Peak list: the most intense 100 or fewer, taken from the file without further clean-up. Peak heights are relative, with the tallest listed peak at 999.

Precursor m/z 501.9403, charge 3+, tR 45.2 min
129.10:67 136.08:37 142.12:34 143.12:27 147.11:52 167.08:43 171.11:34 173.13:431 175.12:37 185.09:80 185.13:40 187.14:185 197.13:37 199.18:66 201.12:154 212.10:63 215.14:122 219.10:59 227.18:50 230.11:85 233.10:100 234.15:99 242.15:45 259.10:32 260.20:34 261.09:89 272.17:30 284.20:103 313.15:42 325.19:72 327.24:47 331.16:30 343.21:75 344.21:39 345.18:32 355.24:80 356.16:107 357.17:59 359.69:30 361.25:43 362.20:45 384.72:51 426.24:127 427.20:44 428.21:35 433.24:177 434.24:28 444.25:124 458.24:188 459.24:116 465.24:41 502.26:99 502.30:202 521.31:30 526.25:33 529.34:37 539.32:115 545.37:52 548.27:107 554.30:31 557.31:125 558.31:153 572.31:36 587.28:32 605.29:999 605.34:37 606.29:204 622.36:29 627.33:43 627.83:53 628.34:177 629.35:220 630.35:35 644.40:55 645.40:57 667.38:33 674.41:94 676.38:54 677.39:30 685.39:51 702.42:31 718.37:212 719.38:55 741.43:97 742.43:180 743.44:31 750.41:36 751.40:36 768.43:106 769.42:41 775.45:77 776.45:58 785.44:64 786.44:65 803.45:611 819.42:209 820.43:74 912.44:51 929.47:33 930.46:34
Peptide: LTQTLQTLGDAQSK, probability 0.99
Mods: none | Formula: C63H110N18O24 | Monoisotopic mass: 1502.7940 Da | Error: +3.3 ppm | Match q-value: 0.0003 | Precursor neutral mass: 1502.799 Da | Order taken from the database: L1-T2, Q3-T4, L5-Q6
Assignments: y1 = 147.11; y2 = 234.15; y3 = 362.20; y4 = 433.24; y5 = 548.27; y6 = 605.29; y7 = 718.37; y7(2+) = 359.69; y8 = 819.42; b2 = 215.14; b4 = 444.25; b6 = 685.39; b7 = 786.44; y1-H2O = 129.10; y3-NH3 = 345.18; y6-H2O = 587.28; y9-H2O = 929.47; y9-NH3 = 930.46; y9-H2O(2+) = 465.24; y11-H2O(2+) = 572.31; b2-H2O = 197.13; b3-H2O = 325.19; b4-H2O = 426.24; b5-H2O = 539.32; b6-H2O = 667.38; b7-H2O = 768.43; a2 = 187.14; TQT-H2O internal = 313.15; TQT internal = 331.16; y4 isotope = 434.24; y6 isotope = 606.29; y7 isotope = 719.38; b7-H2O isotope = 769.42; y8 isotope = 820.43
Likely co-fragmented peptide: EMLAVDAPR/2 at m/z 501.26, with y1 = 175.12; b2 = 261.09; y2 = 272.17; y3 = 343.21; y4 = 458.24; y5 = 557.31; y6 = 628.34; y7 = 741.43

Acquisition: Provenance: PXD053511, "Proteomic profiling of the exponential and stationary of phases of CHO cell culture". The specimen is from Cricetulus griseus. The enzyme used for digestion was trypsin. The spectra come from Orbitrap Eclipse, and fragmentation was by HCD.